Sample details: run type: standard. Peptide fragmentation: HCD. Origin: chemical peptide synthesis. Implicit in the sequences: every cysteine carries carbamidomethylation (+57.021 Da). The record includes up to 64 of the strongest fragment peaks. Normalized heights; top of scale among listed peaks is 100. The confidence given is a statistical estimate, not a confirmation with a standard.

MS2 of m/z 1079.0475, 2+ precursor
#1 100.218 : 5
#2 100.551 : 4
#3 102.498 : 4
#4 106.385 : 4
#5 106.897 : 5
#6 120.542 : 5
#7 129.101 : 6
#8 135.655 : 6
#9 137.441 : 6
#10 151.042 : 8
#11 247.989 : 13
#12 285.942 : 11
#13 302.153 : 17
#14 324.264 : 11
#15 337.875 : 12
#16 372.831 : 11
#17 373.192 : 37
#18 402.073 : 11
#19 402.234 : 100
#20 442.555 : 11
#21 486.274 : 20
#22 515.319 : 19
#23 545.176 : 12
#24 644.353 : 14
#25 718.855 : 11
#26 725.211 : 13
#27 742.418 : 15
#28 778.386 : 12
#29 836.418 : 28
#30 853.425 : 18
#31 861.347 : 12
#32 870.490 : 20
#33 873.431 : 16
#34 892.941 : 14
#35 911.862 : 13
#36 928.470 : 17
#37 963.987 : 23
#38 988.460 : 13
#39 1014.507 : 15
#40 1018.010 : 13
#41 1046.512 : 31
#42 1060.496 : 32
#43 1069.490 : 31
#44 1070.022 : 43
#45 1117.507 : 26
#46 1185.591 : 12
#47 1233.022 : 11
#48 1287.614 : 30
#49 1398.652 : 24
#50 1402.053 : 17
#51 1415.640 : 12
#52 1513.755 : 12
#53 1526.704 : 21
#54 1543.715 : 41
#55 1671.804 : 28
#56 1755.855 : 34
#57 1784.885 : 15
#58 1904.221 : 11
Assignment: VMAAIKQQGIEDNDELPSAK [0.99]
Molecular formula: C91H153N25O33S | Precursor mass error: +1.0 ppm | Share of listed intensity explained: 62% | Observed mass: 2156.080 Da | Order not fixed by the main ion series: V1-M2, G9-I10, N13-D14, P17-K20
Assignments:
#1 100.218 : 5 <n/a>
#2 100.551 : 4 <n/a>
#3 102.498 : 4 <n/a>
#4 106.385 : 4 <n/a>
#5 106.897 : 5 <n/a>
#6 120.542 : 5 <n/a>
#7 129.101 : 6 <y1-H2O+>
#8 135.655 : 6 <n/a>
#9 137.441 : 6 <n/a>
#10 151.042 : 8 <n/a>
#11 247.989 : 13 <n/a>
#12 285.942 : 11 <n/a>
#13 302.153 : 17 <b3+>
#14 324.264 : 11 <n/a>
#15 337.875 : 12 <n/a>
#16 372.831 : 11 <n/a>
#17 373.192 : 37 <b4+>
#18 402.073 : 11 <n/a>
#19 402.234 : 100 <y4+>
#20 442.555 : 11 <n/a>
#21 486.274 : 20 <b5+>
#22 515.319 : 19 <y5+>
#23 545.176 : 12 <n/a>
#24 644.353 : 14 <y6+>
#25 718.855 : 11 <n/a>
#26 725.211 : 13 <n/a>
#27 742.418 : 15 <b7+>
#28 778.386 : 12 <n/a>
#29 836.418 : 28 <y15++>
#30 853.425 : 18 <n/a>
#31 861.347 : 12 <n/a>
#32 870.490 : 20 <b8+>
#33 873.431 : 16 <y8+>
#34 892.941 : 14 <y16++>
#35 911.862 : 13 <n/a>
#36 928.470 : 17 <y17++>
#37 963.987 : 23 <y18++>
#38 988.460 : 13 <y9+>
#39 1014.507 : 15 <n/a>
#40 1018.010 : 13 <n/a>
#41 1046.512 : 31 <n/a>
#42 1060.496 : 32 <n/a>
#43 1069.490 : 31 <n/a>
#44 1070.022 : 43 <prec-H2O++>
#45 1117.507 : 26 <y10+>
#46 1185.591 : 12 <n/a>
#47 1233.022 : 11 <n/a>
#48 1287.614 : 30 <y12+>
#49 1398.652 : 24 <y13-NH3+>
#50 1402.053 : 17 <n/a>
#51 1415.640 : 12 <y13+>
#52 1513.755 : 12 <b14+>
#53 1526.704 : 21 <y14-NH3+>
#54 1543.715 : 41 <y14+>
#55 1671.804 : 28 <y15+>
#56 1755.855 : 34 <b16+>
#57 1784.885 : 15 <y16+>
#58 1904.221 : 11 <n/a>